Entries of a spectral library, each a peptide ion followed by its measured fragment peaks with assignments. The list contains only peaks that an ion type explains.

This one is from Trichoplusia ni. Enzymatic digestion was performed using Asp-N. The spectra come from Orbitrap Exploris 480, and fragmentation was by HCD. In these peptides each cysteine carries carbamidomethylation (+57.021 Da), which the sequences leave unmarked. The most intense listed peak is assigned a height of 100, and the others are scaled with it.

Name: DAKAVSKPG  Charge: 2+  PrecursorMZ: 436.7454
159.08; 12% [a2]
173.09; 100% [y2]
187.07; 6% [b2]
297.16; 6% [b3-H2O]
301.19; 8% [y3]
335.20; 10% [y7-NH3^2+]
343.71; 23% [y7^2+]
368.19; 12% [b4-H2O]
379.23; 8% [y8^2+]
386.20; 22% [b4]
386.24; 5% [internal-KAVS]
388.22; 11% [y4]
428.23; 7% [precursor-NH3^2+]
485.27; 21% [b5]
487.29; 8% [y5]
558.33; 29% [y6]
686.42; 9% [y7]
Match confidence: high

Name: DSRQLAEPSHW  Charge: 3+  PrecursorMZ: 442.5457
159.09; 15% [imm. W]
173.09; 10% [internal-AE-CO]
175.07; 10% [a2]
185.13; 4% [internal-LA]
197.10; 12% [internal-SH-CO]
201.09; 17% [internal-AE]
203.07; 5% [b2]
205.10; 9% [y1]
225.10; 41% [internal-SH]
244.12; 10% [b4^2+]
263.62; 50% [y4^2+]
292.15; 5% [b5-NH3^2+]
300.66; 13% [b5^2+]
304.14; 30% [internal-PSH-H2O]
322.15; 29% [internal-PSH]
324.15; 17% [y2-H2O]
336.18; 7% [b6^2+]
341.16; 4% [b3-H2O]
342.16; 84% [y2]
359.17; 37% [b3]
372.20; 12% [internal-SRQ]
411.18; 5% [y3-H2O]
429.19; 45% [y3]
451.20; 7% [internal-EPSH]
459.23; 14% [a4]
470.20; 7% [b4-NH3]
485.28; 9% [internal-SRQL]
487.23; 94% [b4]
508.23; 14% [y4-H2O]
526.24; 97% [y4]
572.32; 42% [a5]
600.31; 100% [b5]
637.27; 53% [y5-H2O]
643.35; 24% [a6]
654.32; 10% [b6-NH3]
655.29; 11% [y5]
671.35; 72% [b6]
726.32; 13% [y6]
772.40; 11% [a7]
800.39; 14% [b7]
Match confidence: high